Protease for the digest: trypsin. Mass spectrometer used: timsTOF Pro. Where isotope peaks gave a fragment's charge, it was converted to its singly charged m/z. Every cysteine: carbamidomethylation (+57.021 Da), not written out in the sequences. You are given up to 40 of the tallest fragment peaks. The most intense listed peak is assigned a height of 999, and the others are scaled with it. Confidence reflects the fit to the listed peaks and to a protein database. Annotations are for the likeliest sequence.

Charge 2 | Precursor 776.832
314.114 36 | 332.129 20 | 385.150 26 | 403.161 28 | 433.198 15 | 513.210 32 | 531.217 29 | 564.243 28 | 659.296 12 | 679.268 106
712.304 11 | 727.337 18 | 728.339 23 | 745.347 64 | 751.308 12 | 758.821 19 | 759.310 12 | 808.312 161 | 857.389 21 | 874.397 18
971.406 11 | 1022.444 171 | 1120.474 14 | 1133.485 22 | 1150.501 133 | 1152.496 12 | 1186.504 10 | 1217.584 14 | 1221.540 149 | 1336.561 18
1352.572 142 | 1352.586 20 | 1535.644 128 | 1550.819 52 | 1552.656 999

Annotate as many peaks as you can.
314.114  b3-H2O
332.129  b3
385.150  b4-H2O
403.161  b4
433.198  y3
513.210  b5-H2O
531.217  b5
564.243  y4
679.268  y5
712.304  y11 2+
727.337  b6-H2O
728.339  b6-NH3
745.347  b6
808.312  y6
874.397  b7
971.406  b8-H2O
1022.444  y7
1120.474  b9
1133.485  y8-NH3
1150.501  y8
1221.540  y9
1352.586  y10
1552.656  precursor

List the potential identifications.
EAMAQK[hydroxyisobutyryl]EDMEER
Assignment confidence: highly likely, 90%
Could also be: none found

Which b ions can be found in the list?
b3, b4, b5, b6, b7 and b9.

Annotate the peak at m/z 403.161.
Ion b4 is the peak at m/z 403.161: the first 4 residues (EAMA), charge 1+.

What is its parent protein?
Liprin-alpha-2 (Ppfia2, Q8BSS9), residues 328 to 339 (other genes whose proteins hold it: 1).